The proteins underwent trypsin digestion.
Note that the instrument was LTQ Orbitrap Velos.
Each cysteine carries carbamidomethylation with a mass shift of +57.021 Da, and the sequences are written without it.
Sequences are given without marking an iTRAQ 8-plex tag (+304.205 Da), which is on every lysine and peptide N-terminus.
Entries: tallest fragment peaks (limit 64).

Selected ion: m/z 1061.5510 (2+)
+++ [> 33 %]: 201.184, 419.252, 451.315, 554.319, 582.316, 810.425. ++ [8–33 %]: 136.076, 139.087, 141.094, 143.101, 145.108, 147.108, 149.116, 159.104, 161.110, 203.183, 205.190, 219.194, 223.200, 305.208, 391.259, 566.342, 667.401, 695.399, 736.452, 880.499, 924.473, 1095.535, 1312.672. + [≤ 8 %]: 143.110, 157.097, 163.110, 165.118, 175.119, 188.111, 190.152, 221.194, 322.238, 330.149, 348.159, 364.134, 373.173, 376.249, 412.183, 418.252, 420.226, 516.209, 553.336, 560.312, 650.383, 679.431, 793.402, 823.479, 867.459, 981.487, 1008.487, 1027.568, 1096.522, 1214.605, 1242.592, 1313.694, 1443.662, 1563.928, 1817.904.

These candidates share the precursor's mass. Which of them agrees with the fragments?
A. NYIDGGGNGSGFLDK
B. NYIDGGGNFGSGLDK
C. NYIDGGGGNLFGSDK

Candidate B: NYIDGGGNFGSGLDK. Totals of matched b and y ions: 14 for A, 17 for B and 10 for C.

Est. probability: 0.99
Peak assignments:
imm. Y: 136.076
a1: 391.259
b1: 419.252
y1: 451.315
a2: 554.319
y2: 566.342
b2: 582.316
a3: 667.401
y3: 679.431
b3: 695.399
y4: 736.452
b4-NH3: 793.402
b4: 810.425
y5: 823.479
y6: 880.499
b6: 924.473
b7: 981.487
y7: 1027.568
b8: 1095.535
a9: 1214.605
b9: 1242.592
y11: 1312.672
b12: 1443.662